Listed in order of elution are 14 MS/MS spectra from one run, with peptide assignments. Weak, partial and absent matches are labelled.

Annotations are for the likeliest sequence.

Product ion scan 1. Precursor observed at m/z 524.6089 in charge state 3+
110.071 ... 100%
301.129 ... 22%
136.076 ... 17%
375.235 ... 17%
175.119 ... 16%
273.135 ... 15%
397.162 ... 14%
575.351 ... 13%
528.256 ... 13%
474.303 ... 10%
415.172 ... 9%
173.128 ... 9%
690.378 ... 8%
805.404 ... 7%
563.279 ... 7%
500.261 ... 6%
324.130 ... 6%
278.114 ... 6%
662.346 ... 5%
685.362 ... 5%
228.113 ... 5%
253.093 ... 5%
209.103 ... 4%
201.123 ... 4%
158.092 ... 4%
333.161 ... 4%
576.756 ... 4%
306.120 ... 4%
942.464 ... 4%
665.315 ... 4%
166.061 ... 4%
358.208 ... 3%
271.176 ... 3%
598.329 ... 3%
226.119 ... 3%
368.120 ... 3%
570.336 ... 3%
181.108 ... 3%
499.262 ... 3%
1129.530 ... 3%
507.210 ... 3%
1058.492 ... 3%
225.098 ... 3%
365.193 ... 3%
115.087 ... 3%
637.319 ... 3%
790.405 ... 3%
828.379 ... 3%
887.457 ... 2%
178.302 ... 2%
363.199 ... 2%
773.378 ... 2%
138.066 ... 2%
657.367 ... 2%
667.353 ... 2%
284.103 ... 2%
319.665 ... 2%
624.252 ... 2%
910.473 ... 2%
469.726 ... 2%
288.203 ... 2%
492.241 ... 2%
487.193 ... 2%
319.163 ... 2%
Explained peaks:
m/z 158.09: y1-NH3
m/z 175.12: y1
m/z 273.14: y5-H2O++
m/z 363.20: y3
m/z 492.24: y4
m/z 499.26: b4
m/z 563.28: y5
m/z 570.34: a5
m/z 598.33: b5
m/z 657.37: a6
m/z 662.35: y6
m/z 667.35: b6-H2O
m/z 685.36: b6
m/z 773.38: y7-NH3
m/z 790.41: y7
m/z 887.46: y8
m/z 910.47: b8
Sequence: LRDNVSPQVAESTR - 99%
Observed mass: 1570.805 Da; Order not shown by the fragments: L1-N4, S12-T13

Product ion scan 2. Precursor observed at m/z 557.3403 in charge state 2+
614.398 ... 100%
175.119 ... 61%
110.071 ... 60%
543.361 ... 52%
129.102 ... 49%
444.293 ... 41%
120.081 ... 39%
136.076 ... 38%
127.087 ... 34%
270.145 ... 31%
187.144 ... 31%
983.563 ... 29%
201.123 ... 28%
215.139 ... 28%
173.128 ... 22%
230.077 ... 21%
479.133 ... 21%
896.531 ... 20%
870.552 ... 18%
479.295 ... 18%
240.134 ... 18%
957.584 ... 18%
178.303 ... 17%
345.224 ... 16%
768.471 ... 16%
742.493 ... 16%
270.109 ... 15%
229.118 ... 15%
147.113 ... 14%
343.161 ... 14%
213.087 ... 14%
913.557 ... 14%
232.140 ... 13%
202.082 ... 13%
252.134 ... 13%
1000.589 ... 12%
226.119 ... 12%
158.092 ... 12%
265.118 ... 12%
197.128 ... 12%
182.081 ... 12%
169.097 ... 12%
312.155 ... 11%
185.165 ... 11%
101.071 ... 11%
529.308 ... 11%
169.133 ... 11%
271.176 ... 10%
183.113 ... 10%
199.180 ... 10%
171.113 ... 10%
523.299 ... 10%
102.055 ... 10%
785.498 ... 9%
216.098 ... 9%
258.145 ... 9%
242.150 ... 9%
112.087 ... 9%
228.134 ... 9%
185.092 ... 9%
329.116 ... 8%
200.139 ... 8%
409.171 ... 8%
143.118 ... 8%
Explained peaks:
m/z 112.09: Imm-R-NH3
m/z 158.09: y1-NH3
m/z 173.13: a2
m/z 175.12: y1
m/z 183.11: b2-H2O
m/z 201.12: b2
m/z 216.10: internal SGA
m/z 232.14: y2
m/z 240.13: b3-H2O
m/z 258.15: b3
m/z 345.22: y3
m/z 444.29: y4
m/z 543.36: y5
m/z 614.40: y6
m/z 768.47: y7-NH3
m/z 785.50: y7
m/z 896.53: y9-NH3
m/z 913.56: y9
m/z 983.56: y10-NH3
m/z 1000.59: y10
Sequence: ISGAK[Carbamyl]AVVIGR - 90%
Organism: Scylla paramamosain; Observed mass: 1112.666 Da; Order not shown by the fragments: none

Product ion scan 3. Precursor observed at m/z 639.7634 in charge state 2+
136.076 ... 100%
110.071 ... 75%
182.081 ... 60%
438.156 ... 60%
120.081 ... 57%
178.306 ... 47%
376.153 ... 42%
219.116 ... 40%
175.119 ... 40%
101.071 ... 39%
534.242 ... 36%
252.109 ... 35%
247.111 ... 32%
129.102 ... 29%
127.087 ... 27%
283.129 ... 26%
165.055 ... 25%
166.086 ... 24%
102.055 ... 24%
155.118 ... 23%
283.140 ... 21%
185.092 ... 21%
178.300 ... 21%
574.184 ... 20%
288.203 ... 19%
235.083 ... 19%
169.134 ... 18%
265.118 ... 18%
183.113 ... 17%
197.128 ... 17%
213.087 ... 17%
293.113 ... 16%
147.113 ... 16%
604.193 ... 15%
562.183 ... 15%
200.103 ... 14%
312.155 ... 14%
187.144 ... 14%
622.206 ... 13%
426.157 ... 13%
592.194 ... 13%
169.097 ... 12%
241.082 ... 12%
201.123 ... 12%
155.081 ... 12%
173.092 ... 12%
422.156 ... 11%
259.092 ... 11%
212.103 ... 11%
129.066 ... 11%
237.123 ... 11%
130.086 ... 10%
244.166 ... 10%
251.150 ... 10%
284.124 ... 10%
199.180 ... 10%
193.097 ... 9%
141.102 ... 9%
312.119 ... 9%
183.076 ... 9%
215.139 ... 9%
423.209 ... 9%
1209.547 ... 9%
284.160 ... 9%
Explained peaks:
m/z 101.07: Imm-Q
m/z 102.06: Imm-E
m/z 136.08: Imm-Y
m/z 182.08: y1
m/z 183.11: b2-CH4SO
m/z 219.12: a2
m/z 247.11: b2
m/z 265.12: y2-H2O
m/z 283.13: y2
m/z 312.16: b3-CH4SO
m/z 376.15: b3
m/z 422.16: internal EYE
Sequence: M[Oxidation]VEYEEAQTY - 50%
Observed mass: 1277.512 Da

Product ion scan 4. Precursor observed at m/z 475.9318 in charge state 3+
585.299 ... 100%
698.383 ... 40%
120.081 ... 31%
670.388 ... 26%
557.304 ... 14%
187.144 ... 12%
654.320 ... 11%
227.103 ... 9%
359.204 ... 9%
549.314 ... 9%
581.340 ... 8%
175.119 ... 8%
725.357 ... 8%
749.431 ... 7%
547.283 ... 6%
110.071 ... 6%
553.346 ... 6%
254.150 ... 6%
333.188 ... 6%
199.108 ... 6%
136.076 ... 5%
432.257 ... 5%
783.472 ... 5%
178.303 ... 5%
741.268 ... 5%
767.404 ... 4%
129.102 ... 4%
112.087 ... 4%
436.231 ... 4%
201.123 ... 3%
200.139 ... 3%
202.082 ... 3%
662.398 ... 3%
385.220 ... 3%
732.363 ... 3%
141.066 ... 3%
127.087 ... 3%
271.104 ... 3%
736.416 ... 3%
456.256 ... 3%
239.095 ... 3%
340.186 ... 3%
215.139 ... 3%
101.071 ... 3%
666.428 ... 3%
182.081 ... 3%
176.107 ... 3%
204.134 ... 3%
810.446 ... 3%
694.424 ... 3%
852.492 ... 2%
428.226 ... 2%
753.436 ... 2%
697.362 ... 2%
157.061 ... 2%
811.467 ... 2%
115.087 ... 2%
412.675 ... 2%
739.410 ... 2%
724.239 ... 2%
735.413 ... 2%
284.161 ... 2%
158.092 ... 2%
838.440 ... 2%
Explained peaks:
m/z 101.07: Imm-Q
m/z 112.09: Imm-R-NH3
m/z 158.09: y1-NH3
m/z 175.12: y1
m/z 201.12: a2
m/z 333.19: y3
m/z 385.22: b3
m/z 432.26: y4
m/z 547.28: y5
m/z 553.35: a5
m/z 581.34: b5
m/z 666.43: a6
m/z 694.42: b6
m/z 732.36: y7
Sequence: DLRPVLGQDVSAR - 90%
Organism: Scylla paramamosain; Observed mass: 1424.774 Da; Order not shown by the fragments: D1-R3, P4-V5, G7-Q8, S11-A12

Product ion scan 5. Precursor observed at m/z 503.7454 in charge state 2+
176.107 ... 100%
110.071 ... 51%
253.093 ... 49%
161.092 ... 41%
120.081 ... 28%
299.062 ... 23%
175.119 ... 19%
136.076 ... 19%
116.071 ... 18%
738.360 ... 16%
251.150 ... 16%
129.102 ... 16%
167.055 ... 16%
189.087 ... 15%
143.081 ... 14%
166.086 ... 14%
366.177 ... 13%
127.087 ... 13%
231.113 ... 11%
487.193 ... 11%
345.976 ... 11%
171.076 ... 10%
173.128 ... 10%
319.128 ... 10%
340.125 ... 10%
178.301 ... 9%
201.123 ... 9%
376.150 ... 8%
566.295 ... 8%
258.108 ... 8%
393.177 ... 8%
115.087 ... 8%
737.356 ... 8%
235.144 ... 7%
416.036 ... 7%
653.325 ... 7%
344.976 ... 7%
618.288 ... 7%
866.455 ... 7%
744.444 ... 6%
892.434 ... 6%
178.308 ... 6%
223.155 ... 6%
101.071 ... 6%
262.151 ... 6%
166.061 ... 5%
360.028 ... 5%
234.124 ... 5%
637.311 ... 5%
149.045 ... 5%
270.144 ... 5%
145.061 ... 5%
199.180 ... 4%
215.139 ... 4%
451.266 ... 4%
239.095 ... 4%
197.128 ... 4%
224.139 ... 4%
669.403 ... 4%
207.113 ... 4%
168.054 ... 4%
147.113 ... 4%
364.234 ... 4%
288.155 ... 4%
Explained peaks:
m/z 110.07: Imm-H
m/z 120.08: Imm-F
m/z 161.09: a2
m/z 166.09: y1
m/z 171.08: b2-H2O
m/z 189.09: b2
m/z 258.11: b3-H2O
m/z 270.14: internal SSL-H2O
m/z 288.16: internal SSL
m/z 340.13: internal HDS
m/z 364.23: internal LIH
m/z 366.18: internal IHD
m/z 451.27: internal SLIH
m/z 487.19: y4-H2O
m/z 618.29: y5
Sequence: TSSLIHDSF - 50%
Observed mass: 1005.476 Da

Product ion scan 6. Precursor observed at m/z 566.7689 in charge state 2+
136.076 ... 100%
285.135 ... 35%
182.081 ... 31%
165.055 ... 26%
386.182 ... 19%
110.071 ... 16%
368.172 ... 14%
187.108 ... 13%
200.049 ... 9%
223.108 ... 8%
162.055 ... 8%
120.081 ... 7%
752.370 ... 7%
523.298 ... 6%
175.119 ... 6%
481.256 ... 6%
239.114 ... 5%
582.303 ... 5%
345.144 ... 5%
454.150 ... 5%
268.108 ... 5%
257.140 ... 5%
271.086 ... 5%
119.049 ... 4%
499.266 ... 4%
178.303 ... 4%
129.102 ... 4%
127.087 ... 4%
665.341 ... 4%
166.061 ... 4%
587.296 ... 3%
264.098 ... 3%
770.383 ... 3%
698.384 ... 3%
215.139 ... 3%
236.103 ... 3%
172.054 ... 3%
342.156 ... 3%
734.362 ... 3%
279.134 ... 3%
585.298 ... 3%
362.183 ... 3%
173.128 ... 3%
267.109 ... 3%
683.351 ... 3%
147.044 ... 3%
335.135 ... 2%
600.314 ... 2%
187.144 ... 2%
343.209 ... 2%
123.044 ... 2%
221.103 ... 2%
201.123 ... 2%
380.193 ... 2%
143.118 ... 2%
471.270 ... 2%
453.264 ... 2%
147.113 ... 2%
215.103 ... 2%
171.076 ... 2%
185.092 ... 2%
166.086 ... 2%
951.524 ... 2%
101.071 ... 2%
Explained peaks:
m/z 110.07: Imm-H
m/z 120.08: Imm-F
m/z 136.08: Imm-Y
m/z 182.08: y1
m/z 187.14: internal TI-CO
m/z 215.14: internal TI
m/z 221.10: internal HT-H2O
m/z 239.11: internal HT
m/z 257.14: a2
m/z 285.14: b2
m/z 345.14: y2
m/z 368.17: b3-H2O
m/z 386.18: b3
m/z 471.27: a4
m/z 481.26: b4-H2O
m/z 499.27: b4
m/z 582.30: b5-H2O
m/z 600.31: b5
m/z 683.35: b6-H2O
m/z 770.38: b7-H2O
Sequence: FHTITTSYY - 99%
Organism: Scylla paramamosain; Observed mass: 1131.523 Da; Order not shown by the fragments: F1-H2, T6-S7

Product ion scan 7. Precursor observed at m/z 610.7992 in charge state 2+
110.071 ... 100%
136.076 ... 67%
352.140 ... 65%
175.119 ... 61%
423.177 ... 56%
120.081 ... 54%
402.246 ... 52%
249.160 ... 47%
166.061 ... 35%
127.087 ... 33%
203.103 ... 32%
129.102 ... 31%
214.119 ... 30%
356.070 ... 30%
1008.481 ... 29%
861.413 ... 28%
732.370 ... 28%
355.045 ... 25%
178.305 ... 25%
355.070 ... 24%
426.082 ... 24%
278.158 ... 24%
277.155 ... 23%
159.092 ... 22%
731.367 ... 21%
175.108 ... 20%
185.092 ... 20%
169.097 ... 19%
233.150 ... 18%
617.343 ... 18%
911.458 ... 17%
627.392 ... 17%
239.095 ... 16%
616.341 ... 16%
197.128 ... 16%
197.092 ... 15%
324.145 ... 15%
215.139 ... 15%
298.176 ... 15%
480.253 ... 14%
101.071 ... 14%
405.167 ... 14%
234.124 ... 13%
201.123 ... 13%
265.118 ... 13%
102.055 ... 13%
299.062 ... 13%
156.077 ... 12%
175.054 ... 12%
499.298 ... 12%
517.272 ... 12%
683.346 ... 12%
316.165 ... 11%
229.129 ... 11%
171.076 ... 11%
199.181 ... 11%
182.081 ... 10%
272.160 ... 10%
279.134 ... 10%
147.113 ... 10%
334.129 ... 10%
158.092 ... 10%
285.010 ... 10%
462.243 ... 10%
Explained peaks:
m/z 102.06: Imm-E
m/z 120.08: Imm-F
m/z 158.09: y1-NH3
m/z 175.12: y1
m/z 197.09: b2-NH3
m/z 214.12: b2
m/z 229.13: y2-NH3
m/z 402.25: y4
m/z 517.27: y5
m/z 616.34: y6
m/z 731.37: y7
Sequence: VNFEDVDGVAR - 99%
Observed mass: 1219.584 Da; Order not shown by the fragments: V1-N2, F3-E4, G8-A10

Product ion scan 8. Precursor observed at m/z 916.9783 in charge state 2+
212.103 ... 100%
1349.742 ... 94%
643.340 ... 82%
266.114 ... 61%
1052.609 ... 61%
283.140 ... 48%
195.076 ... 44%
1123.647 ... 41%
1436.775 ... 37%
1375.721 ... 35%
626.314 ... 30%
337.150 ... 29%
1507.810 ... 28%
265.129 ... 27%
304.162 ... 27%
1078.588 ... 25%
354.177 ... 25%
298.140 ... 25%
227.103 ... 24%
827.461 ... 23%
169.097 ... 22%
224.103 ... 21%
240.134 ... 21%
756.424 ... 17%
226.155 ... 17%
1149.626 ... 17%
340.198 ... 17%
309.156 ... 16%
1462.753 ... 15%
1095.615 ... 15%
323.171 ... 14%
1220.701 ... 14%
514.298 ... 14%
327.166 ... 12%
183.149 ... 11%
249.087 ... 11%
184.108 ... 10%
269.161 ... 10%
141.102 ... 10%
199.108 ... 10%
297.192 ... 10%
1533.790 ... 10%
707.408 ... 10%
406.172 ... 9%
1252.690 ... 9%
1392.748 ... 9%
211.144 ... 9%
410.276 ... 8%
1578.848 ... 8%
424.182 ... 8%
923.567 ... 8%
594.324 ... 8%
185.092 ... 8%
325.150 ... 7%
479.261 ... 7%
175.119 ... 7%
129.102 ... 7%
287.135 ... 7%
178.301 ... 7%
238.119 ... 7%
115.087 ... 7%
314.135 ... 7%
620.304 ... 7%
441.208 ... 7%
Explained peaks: no assignments
Sequence: no reliable match
Observed mass: 1831.942 Da

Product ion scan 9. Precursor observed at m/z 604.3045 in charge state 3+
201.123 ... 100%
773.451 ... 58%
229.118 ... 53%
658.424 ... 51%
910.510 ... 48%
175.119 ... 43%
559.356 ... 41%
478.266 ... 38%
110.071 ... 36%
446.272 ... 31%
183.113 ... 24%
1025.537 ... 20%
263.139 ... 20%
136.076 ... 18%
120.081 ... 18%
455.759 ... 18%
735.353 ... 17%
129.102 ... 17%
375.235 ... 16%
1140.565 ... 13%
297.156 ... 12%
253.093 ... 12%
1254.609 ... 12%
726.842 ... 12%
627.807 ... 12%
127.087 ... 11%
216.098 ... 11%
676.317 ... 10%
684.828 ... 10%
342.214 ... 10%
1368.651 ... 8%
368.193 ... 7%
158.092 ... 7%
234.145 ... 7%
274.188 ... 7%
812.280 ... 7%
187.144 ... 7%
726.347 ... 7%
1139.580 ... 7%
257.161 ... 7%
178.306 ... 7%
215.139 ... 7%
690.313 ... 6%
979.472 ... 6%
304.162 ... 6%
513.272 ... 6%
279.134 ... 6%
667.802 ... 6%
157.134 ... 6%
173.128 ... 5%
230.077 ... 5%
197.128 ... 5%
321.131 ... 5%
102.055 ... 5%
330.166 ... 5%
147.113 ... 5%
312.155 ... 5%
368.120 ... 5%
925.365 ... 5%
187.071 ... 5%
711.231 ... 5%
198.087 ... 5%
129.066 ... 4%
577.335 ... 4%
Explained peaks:
m/z 110.07: Imm-H
m/z 158.09: y1-NH3
m/z 175.12: y1
m/z 187.14: internal IT-CO
m/z 197.13: internal IT-H2O
m/z 198.09: internal TN-H2O
m/z 201.12: a2
m/z 215.14: internal IT
m/z 216.10: internal TN
m/z 229.12: b2
m/z 230.08: internal NN[Deamidated]
m/z 253.09: internal DH
m/z 257.16: y2-NH3
m/z 274.19: y2
m/z 312.16: internal DIT-H2O
m/z 330.17: internal DIT
m/z 368.12: internal N[Deamidated]DH
m/z 375.24: y3
m/z 446.27: y4
m/z 455.76: y8++
m/z 513.27: y9++
m/z 559.36: y5
m/z 627.81: y11++
m/z 658.42: y6
m/z 676.32: y12-NH3++
m/z 684.83: y12++
m/z 726.35: y13-H2O++
m/z 726.84: y13-NH3++
m/z 735.35: y13++
m/z 773.45: y7
m/z 910.51: y8
m/z 1025.54: y9
m/z 1140.57: y10
m/z 1254.61: y11
m/z 1368.65: y12
Sequence: IDITNNN[Deamidated]DHDVLATVR - 70% or IDITNN[Deamidated]NDHDVLATVR - 30%
Organism: Scylla paramamosain; Observed mass: 1809.892 Da

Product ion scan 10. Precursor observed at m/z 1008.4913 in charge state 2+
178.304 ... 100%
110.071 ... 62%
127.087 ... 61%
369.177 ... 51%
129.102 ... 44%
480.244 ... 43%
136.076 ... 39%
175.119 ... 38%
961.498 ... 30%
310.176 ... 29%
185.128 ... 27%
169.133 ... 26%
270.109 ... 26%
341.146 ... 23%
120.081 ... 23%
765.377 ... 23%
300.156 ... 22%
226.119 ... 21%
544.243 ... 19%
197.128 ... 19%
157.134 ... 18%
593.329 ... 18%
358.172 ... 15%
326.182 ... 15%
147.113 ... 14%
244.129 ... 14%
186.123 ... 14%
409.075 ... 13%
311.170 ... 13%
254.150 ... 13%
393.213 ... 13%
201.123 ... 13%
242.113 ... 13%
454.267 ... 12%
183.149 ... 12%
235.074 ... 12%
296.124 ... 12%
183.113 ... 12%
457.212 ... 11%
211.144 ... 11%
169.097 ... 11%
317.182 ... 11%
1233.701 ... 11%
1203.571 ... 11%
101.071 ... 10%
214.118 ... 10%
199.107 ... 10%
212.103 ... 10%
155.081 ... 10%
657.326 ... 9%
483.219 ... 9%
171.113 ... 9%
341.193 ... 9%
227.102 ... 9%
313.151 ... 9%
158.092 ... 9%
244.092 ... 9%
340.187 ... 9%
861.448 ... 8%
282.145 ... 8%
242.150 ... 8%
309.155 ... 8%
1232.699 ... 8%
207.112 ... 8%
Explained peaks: no assignments
Sequence: no reliable match
Observed mass: 2014.968 Da

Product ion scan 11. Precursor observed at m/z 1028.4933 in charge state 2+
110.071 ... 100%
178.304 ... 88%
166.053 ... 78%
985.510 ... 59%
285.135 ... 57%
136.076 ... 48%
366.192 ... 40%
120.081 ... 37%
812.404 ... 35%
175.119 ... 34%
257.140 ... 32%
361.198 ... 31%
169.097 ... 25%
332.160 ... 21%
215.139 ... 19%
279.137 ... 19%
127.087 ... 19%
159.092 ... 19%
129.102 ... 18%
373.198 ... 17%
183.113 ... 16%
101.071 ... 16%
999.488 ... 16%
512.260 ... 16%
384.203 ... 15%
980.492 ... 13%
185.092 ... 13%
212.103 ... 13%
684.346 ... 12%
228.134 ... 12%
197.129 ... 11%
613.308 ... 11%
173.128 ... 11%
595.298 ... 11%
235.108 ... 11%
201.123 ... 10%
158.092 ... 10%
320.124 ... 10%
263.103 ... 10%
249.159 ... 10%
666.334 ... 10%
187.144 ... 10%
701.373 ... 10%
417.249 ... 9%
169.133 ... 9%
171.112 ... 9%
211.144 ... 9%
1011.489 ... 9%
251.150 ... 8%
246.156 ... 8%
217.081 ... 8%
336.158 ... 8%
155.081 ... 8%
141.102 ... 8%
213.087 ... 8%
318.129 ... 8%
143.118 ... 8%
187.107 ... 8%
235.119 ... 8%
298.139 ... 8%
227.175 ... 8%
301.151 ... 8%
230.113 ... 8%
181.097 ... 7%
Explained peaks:
m/z 101.07: Imm-Q
m/z 110.07: Imm-H
m/z 120.08: Imm-F
m/z 136.08: Imm-Y
m/z 141.10: internal PA-CO
m/z 143.12: internal GL-CO
m/z 166.05: y1
m/z 169.10: internal PA
m/z 171.11: internal GL
m/z 212.10: internal QT-H2O
m/z 215.14: y2-CH4SO
m/z 217.08: internal TD
m/z 228.13: internal VQ
m/z 230.11: internal QT
m/z 235.11: internal AY
m/z 257.14: a2
m/z 263.10: internal DF
m/z 279.14: y2
m/z 285.14: b2
m/z 301.15: internal QTA
m/z 318.13: internal TTD
m/z 320.12: internal DFG
m/z 332.16: internal PAY
m/z 336.16: y3
m/z 366.19: b3-H2O
m/z 384.20: b3
m/z 512.26: b4
m/z 595.30: b5-H2O
m/z 613.31: b5
m/z 666.33: b6-H2O
m/z 684.35: b6
m/z 812.40: b7
m/z 980.49: b9
Sequence: HFVQTAQPAYITTDFGLM[Oxidation] - 99%
Organism: Scylla paramamosain; Observed mass: 2054.972 Da; Order not shown by the fragments: H1-F2, P8-A9, Y10-F15

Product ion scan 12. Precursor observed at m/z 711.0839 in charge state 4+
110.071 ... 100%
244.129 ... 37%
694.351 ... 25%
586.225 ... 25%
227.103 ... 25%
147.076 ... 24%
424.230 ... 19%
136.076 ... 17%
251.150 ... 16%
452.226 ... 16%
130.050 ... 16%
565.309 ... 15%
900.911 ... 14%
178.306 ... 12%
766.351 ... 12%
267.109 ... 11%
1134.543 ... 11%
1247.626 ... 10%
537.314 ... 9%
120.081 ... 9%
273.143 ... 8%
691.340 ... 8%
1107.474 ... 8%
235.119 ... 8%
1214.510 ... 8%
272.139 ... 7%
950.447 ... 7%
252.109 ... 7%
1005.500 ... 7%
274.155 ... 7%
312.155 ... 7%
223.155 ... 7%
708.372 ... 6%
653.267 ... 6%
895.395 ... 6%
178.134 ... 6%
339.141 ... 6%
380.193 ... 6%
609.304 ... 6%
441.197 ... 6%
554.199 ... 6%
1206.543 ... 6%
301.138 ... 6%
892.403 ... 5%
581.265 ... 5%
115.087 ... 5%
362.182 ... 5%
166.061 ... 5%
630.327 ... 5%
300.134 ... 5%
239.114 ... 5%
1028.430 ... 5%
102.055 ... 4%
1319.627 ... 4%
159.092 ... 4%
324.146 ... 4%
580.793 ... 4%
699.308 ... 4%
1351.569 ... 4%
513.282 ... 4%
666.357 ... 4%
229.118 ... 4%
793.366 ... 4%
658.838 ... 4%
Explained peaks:
m/z 102.06: Imm-E
m/z 110.07: Imm-H
m/z 120.08: Imm-F
m/z 130.05: y1-NH3
m/z 147.08: y1
m/z 159.09: Imm-W
m/z 223.16: internal HL-CO
m/z 227.10: y2-NH3
m/z 239.11: internal HE-CO
m/z 244.13: y2
m/z 251.15: internal HL
m/z 252.11: internal NH
m/z 267.11: internal HE
m/z 274.16: b5-H2O++
m/z 312.16: internal PVD
m/z 324.15: internal HW
m/z 339.14: internal SNH
m/z 362.18: internal HLE-H2O
m/z 380.19: internal HLE
m/z 424.23: a4
m/z 441.20: internal EPVD
m/z 452.23: b4
m/z 537.31: a5
m/z 554.20: internal HWDD
m/z 565.31: b5
m/z 666.36: a6
m/z 691.34: internal PVDELH
m/z 694.35: b6
m/z 892.40: b15-NH3++
m/z 900.91: b15++
m/z 950.45: b16++
m/z 1005.50: b9
m/z 1134.54: b10
m/z 1247.63: b11
Sequence: LSNHLEPVDELHWDDVIHEGFDPQ - 90%
Organism: Scylla paramamosain; Observed mass: 2840.306 Da; Order not shown by the fragments: L1-H4, P7-D9, H12-D15, I17-D22

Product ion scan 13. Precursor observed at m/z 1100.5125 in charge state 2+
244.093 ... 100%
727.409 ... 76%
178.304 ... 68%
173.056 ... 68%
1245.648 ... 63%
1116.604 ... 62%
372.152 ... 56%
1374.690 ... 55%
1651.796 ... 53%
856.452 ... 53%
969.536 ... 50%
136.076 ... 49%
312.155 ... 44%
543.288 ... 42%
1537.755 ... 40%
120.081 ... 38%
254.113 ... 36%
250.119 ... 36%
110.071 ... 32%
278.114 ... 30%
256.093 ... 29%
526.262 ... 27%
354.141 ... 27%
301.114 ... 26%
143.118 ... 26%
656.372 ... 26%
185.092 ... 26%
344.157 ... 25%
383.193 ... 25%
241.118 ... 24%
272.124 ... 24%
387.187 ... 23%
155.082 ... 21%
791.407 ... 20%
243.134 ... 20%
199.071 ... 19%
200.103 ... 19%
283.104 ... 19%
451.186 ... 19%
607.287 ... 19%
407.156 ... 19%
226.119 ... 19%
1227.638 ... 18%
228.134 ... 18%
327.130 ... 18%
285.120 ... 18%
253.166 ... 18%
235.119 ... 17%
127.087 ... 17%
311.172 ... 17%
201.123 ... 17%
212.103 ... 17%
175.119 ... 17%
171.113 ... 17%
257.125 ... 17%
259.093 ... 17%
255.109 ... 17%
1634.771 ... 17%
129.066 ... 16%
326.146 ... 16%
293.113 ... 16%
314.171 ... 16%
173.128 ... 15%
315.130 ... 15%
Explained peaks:
m/z 120.08: Imm-F
m/z 136.08: Imm-Y
m/z 173.06: b2
m/z 200.10: internal GAA
m/z 244.09: b3
m/z 257.13: internal GAAG
m/z 314.17: internal LEA
m/z 315.13: b4
m/z 344.16: a5
m/z 354.14: b5-H2O
m/z 372.15: b5
m/z 387.19: y4-CH4SO
m/z 407.16: internal NYE
m/z 451.19: y4
m/z 543.29: y5-CH4SO
m/z 607.29: y5
m/z 656.37: y6-CH4SO
m/z 727.41: y7-CH4SO
m/z 791.41: y7
m/z 856.45: y8-CH4SO
m/z 969.54: y9-CH4SO
m/z 1116.60: y10-CH4SO
m/z 1245.65: y11-CH4SO
m/z 1374.69: y12-CH4SO
m/z 1537.76: y13-CH4SO
m/z 1651.80: y14-CH4SO
Sequence: DGAAGINYEEFLEALRPSM[Oxidation]T - 90%
Organism: Scylla paramamosain; Observed mass: 2199.010 Da; Order not shown by the fragments: D1-G2, I6-E13, A14-L15, P17-T20

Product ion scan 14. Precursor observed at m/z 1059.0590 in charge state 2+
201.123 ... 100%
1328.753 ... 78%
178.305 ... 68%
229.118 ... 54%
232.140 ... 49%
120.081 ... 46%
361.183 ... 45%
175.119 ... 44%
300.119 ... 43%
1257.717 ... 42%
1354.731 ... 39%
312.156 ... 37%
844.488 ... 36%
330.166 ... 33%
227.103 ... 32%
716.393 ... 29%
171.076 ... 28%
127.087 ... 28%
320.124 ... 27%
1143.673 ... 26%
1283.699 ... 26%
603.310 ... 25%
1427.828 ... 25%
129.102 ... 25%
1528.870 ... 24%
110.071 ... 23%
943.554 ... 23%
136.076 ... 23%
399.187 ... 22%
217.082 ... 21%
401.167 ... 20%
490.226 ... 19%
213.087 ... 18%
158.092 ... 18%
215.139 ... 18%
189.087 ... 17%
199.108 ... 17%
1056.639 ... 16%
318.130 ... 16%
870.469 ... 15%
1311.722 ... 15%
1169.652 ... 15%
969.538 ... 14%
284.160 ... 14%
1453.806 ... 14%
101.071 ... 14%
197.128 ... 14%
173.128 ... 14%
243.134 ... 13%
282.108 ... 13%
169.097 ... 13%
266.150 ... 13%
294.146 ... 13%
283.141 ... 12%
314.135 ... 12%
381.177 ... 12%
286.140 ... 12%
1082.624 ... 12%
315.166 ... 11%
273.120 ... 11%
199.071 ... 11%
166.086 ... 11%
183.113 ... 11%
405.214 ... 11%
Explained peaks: no assignments
Sequence: unassigned
Observed mass: 2116.103 Da

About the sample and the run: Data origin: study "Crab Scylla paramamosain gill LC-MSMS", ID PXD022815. The sample comes from Scylla paramamosain. Label-free proteomics of mud crab gills to study responses to low (5 ppt) and high (33 ppt) salinity compared with 25 ppt control, after 6 hours and 10 days of exposure. Three individuals per group were sampled. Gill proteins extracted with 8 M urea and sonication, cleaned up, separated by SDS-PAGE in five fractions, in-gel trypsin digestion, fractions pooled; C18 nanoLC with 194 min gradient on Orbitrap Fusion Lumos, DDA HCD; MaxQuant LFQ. Digest: trypsin. Spectra from Orbitrap Fusion Lumos, fragmentation method HCD.